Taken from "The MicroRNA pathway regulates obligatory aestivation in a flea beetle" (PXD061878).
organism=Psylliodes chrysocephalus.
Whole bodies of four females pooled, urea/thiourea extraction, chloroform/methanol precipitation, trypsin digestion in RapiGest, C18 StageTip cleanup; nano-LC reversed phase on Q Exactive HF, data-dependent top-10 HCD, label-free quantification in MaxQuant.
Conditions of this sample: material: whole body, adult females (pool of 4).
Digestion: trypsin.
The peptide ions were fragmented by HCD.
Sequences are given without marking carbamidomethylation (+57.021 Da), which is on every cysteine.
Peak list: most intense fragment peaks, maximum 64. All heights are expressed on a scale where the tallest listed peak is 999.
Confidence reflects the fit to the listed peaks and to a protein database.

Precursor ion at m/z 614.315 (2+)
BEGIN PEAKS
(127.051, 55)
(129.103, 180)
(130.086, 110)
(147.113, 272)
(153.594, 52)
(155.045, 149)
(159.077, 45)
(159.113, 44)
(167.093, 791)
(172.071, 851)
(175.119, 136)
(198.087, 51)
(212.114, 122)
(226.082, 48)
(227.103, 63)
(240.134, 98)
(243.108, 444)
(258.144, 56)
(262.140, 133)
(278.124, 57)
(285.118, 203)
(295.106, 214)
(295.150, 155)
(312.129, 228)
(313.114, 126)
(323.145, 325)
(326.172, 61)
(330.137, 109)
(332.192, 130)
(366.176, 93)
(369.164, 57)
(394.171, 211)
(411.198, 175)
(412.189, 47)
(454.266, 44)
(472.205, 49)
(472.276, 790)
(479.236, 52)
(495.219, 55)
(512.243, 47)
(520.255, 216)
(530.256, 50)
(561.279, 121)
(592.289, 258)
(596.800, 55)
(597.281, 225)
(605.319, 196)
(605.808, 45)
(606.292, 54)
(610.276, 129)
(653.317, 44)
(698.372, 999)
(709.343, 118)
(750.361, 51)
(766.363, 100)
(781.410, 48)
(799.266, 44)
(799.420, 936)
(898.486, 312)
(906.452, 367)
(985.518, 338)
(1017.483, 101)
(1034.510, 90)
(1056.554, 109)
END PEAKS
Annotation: 147.113 [y1], 262.140 [y2], 472.276 [y4], 698.372 [y6], 799.420 [y7], 898.486 [y8], 985.518 [y9], 1056.554 [y10], 172.071 [b2], 243.108 [b3], 330.137 [b4], 530.256 [b6], 129.103 [y1-H2O], 130.086 [y1-NH3], 454.266 [y4-H2O], 781.410 [y7-H2O], 155.045 [b2-NH3], 226.082 [b3-NH3], 312.129 [b4-H2O], 313.114 [b4-NH3], 411.198 [b5-H2O], 512.243 [b6-H2O], 159.077 [int(AS)], 227.103 [int(PE)], 240.134 [int(ASV-H2O)], 258.144 [int(ASV)], 326.172 [int(PID)]
Leading candidate: GNASVTPEPIDK [0.99]
Modified residues: none; Chemical formula: C52H86N14O20; Monoisotopic mass: 1226.6143 Da; Cleavages seen: 8 of 11; Organism: Psylliodes chrysocephalus; Observed mass: 1226.615 Da